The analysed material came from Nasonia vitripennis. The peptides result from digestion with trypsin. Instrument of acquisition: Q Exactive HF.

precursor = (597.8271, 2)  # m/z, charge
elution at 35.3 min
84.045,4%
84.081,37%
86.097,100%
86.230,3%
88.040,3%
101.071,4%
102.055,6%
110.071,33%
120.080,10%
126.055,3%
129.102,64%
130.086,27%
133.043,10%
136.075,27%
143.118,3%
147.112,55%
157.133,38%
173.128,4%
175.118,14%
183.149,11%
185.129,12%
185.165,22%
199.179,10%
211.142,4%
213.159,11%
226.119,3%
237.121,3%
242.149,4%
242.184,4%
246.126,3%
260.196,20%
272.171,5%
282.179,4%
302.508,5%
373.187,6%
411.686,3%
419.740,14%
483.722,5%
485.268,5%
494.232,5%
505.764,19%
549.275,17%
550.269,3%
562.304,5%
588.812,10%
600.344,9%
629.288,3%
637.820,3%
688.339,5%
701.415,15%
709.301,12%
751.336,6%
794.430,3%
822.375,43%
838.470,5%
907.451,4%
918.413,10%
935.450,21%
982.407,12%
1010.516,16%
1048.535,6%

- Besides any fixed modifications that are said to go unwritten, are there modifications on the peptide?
  No modifications to list.

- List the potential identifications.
    AIGDHGAAEILK 99%

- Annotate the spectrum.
  m/z 86.097: imm(L/I)
m/z 129.102: y1-H2O
m/z 147.112: y1
m/z 822.375: b9
m/z 157.133: a2
m/z 84.081: imm(K-NH3)
m/z 110.071: imm(H)
m/z 130.086: y1-NH3
m/z 935.450: b10
m/z 260.196: y2
m/z 505.764: y10++
m/z 1010.516: y10
m/z 701.415: y7
m/z 419.740: y8++
m/z 185.129: b2
m/z 588.812: parent-H2O++
m/z 102.055: imm(E)
m/z 1048.535: b11
m/z 562.304: y11++
m/z 838.470: y8
m/z 494.232: b5
m/z 242.149: b3
m/z 84.045: imm(E-H2O)
m/z 242.184: y2-H2O
m/z 411.686: b9++
m/z 88.040: imm(D)

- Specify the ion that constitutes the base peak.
  Identity of m/z 86.097: imm(L/I) - the immonium ion of leucine or isoleucine.

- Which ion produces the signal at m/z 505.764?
  Peak at m/z 505.764, assigned y10++: the last 10 residues (GDHGAAEILK), charge 2+.

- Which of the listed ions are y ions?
  y1, y2, y7, y8, y10 and y11.